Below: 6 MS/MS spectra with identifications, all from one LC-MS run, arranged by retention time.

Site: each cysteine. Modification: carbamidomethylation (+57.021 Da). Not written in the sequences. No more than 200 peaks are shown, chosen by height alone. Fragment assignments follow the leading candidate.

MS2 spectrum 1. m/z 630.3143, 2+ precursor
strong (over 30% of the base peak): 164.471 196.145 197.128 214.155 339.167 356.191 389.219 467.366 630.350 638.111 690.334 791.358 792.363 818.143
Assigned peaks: [(389.22, "y3 +NQK"), (791.36, "y7"), (356.19, "b3 +QIN"), (339.17, "b3-NH3"), (214.16, "a2"), (792.36, "y7 13C")]
Assignment: QINIGDTENQK
Match probability: 90%
Formula: C51H86N16O21
Theoretical neutral mass: 1258.6153 Da
Precursor mass error: -1.0 ppm
Matched intensity: 49%
Measured neutral mass: 1258.614 Da

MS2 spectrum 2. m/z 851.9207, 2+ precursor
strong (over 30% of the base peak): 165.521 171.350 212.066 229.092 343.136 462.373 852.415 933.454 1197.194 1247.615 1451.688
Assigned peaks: [(933.45, "y8"), (1247.62, "y11 +SNI"), (229.09, "b2 +NN"), (343.14, "b3 +N"), (212.07, "b2-NH3")]
Assignment: NNNISNISNNDLDKK
Match probability: 90%
Formula: C68H115N23O28
Theoretical neutral mass: 1701.8282 Da
Precursor mass error: -0.8 ppm
Matched intensity: 52%
Measured neutral mass: 1701.827 Da

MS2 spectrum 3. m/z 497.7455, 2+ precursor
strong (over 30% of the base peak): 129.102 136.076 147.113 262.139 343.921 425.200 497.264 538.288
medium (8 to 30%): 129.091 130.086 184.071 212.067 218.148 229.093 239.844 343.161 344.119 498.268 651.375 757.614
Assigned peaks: [(147.11, "y1 +K"), (262.14, "y2 +D"), (425.20, "y3 +Y"), (538.29, "y4 +I"), (651.38, "y5 +I"), (229.09, "b2 +NN"), (344.12, "b3 +D"), (129.10, "y1-H2O"), (130.09, "y1-NH3"), (212.07, "b2-NH3"), (343.16, "internal-NDI"), (136.08, "immonium Y")]
Assignment: NNDIIYDK
Match probability: 99%
Formula: C43H67N11O16
Theoretical neutral mass: 993.4767 Da
Precursor mass error: -0.3 ppm
Matched intensity: 62%
Measured neutral mass: 993.476 Da

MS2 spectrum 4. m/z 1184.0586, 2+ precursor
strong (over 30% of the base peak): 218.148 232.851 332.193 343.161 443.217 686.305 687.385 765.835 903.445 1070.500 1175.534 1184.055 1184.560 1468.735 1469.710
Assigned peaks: [(218.15, "y2 +AK"), (332.19, "y3 +N"), (687.39, "y6 +NIQ"), (903.45, "y8 +SE"), (1468.74, "y13"), (343.16, "b3 +LDN"), (686.31, "b6 +EVD"), (443.22, "y4-NH3"), (1175.53, "parent-NH3 2+"), (1184.06, "parent 2+"), (1184.56, "parent 2+ 13C")]
Assignment: LDNEVDNVHNNSISENIQNAK
Match probability: 90%
Formula: C96H155N31O39
Theoretical neutral mass: 2366.1098 Da
Precursor mass error: -3.0 ppm
Matched intensity: 78%
Measured neutral mass: 2366.103 Da

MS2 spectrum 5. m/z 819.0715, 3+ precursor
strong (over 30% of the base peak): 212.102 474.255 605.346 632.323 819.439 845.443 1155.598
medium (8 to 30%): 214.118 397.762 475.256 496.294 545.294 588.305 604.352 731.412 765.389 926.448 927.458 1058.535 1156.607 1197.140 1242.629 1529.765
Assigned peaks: [(474.26, "y4"), (545.29, "y5 +A"), (632.32, "y6 +S"), (845.44, "y8 +NV"), (1058.54, "y10 +NV"), (1155.60, "y11 +P"), (1529.77, "y14 +PNY"), (765.39, "y14 2+"), (927.46, "y17 2+ +PNI"), (926.45, "b8"), (212.10, "internal-NP"), (214.12, "internal-NV"), (475.26, "y4 13C"), (1156.61, "y11 13C")]
Assignment: NKMNNPNIPNYPNVNVSAPETK
Match probability: 90%
Formula: C105H167N31O35S
Theoretical neutral mass: 2454.1962 Da
Precursor mass error: -1.4 ppm
Matched intensity: 61%
Measured neutral mass: 2454.193 Da

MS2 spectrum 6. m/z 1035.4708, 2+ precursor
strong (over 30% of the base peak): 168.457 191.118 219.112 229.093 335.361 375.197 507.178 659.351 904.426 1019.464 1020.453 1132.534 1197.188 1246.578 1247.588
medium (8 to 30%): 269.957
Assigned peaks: [(375.20, "y3 +NNK"), (659.35, "y6 +GNI"), (904.43, "y8 +NM"), (1019.46, "y9 +D"), (1132.53, "y10 +I"), (1246.58, "y11 +N"), (219.11, "b2 +AF"), (191.12, "a2"), (229.09, "internal-NN"), (507.18, "internal-YNND"), (1247.59, "y11 13C")]
Assignment: AFYNNDVNIDNMGNINNK
Match probability: 90%
Formula: C87H132N26O31S
Theoretical neutral mass: 2068.9273 Da
Precursor mass error: -0.1 ppm
Matched intensity: 79%
Measured neutral mass: 2068.927 Da

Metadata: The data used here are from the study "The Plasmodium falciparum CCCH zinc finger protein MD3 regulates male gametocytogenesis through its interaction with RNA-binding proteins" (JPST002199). The study asks how the CCCH zinc finger protein MD3 controls male gametocyte development in Plasmodium falciparum. Proximity labelling (BioID) of MD3 in gametocytes, followed by mass spectrometry of the biotinylated proteins, was used to map its interaction network. The sample: organism: Plasmodium falciparum. For digestion, trypsin was used. For these spectra the fragmentation method was HCD.